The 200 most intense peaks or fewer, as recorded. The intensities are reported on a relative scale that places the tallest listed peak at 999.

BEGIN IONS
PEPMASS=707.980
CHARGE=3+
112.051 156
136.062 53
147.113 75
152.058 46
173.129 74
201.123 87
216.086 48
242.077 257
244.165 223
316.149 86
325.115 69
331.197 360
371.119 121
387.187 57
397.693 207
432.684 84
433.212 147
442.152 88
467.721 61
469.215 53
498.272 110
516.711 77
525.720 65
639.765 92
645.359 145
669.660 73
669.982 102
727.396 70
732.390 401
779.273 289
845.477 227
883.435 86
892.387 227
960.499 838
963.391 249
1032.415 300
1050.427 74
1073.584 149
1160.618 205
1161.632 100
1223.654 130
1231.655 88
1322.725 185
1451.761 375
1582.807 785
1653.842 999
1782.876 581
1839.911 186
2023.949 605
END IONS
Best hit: S[Phospho]DGEAMEVIDIAHIDRDR
Estimated probability: 90%
Not ruled out: nothing close
Calculated monoisotopic mass: 2120.9198 Da | Taxon: Exaiptasia diaphana | Observed mass: 2120.918 Da | Peptide ends: one end was not made by the enzyme | Order not shown by the fragments: S1-D2, I9-D10, I11-R18
Assignments:
  242.077 b3-H3PO4+
  371.119 b4-H3PO4+
  433.212 y7-NH3++
  442.152 b5-H3PO4+
  498.272 y8++
  883.435 y15-NH3++
  1223.654 y10+
  1322.725 y11+
  1451.761 y12+
  1582.807 y13+
  1653.842 y14+
  1782.876 y15+
  1839.911 y16+

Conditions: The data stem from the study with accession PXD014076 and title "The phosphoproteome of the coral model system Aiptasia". Source species: Exaiptasia diaphana. Conditions of this sample: material: whole anemones; extract: TiO2 phosphopeptide enrichment after high pH fractionation. The sample was digested using trypsin. The peak lists were processed by MaxQuant, which moves fragments of known charge to their 1+ m/z.